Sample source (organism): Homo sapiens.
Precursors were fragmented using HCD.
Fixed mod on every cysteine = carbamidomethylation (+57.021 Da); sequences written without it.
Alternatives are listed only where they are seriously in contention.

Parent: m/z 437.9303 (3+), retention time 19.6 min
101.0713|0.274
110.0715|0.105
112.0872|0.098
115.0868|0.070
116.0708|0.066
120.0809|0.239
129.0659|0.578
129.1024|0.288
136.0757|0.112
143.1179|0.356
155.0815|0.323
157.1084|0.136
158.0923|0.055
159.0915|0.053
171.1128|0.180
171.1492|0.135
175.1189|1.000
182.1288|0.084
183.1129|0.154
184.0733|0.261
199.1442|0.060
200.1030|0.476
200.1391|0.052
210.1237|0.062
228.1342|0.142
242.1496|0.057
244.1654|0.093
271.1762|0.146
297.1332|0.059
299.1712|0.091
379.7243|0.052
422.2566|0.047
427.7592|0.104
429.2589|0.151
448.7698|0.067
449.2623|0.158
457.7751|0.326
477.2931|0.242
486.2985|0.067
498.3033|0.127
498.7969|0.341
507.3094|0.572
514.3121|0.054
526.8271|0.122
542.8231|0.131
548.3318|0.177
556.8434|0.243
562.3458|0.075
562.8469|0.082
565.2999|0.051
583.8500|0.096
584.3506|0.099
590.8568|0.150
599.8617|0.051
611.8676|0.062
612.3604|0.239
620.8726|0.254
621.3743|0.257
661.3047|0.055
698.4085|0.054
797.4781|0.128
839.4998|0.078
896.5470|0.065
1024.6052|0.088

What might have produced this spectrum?
  AGAVVAAVRWRR	high

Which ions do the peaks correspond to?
{"a2": 101.07, "Imm-R-NH3": 112.09, "b2": 129.07, "int(AV-CO)": 143.12, "y1-H2O": 157.11, "y1-NH3": 158.09, "Imm-W": 159.09, "int(AV)": 171.11, "int(VV-CO)": 171.15, "y1": 175.12, "int(VV)": 199.14, "b3": 200.10, "int(GAV)": 228.13, "int(VAA)": 242.15, "a4": 271.18, "b4": 299.17, "y6++": 422.26, "y7-NH3++": 449.26, "y7++": 457.78, "y8-NH3++": 498.80, "y8++": 507.31, "y9-NH3++": 548.33, "y9++": 556.84, "y10-NH3++": 583.85, "y10-NH3++ isotope": 584.35, "y11-NH3++": 612.36, "y11++": 620.87, "b8-H2O": 621.37}

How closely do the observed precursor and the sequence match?
With a calculated m/z of 437.9301, the error comes to +0.5 ppm.